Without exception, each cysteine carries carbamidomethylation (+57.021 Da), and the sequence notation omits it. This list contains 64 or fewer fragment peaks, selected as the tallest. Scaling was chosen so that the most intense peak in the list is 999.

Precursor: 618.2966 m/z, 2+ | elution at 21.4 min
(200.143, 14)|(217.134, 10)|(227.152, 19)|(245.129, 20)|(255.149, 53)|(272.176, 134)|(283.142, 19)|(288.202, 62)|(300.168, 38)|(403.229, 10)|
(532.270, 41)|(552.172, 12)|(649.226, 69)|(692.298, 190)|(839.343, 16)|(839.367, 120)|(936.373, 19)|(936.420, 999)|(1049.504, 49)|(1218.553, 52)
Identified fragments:
  288.202 y2+
  403.229 y3+
  532.270 y4+
  692.298 y5+
  839.367 y6+
  936.420 y7+
  1049.504 y8+
  300.168 b2+
  272.176 a2+
  217.134 internal PF-CO
  245.129 internal PF
  552.172 internal FCED
  649.226 internal PFCED
Top candidate: WLPFCEDLR
Assignment confidence: 65%
Runners-up: WLPFCEDIR - 30%
Observed mass: 1234.579 Da

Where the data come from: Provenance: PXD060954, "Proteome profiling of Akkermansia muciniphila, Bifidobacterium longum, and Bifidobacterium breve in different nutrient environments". Source organism: Akkermansia muciniphila ATCC BAA-835. The proteins had been digested by trypsin. Source instrument: timsTOF Pro.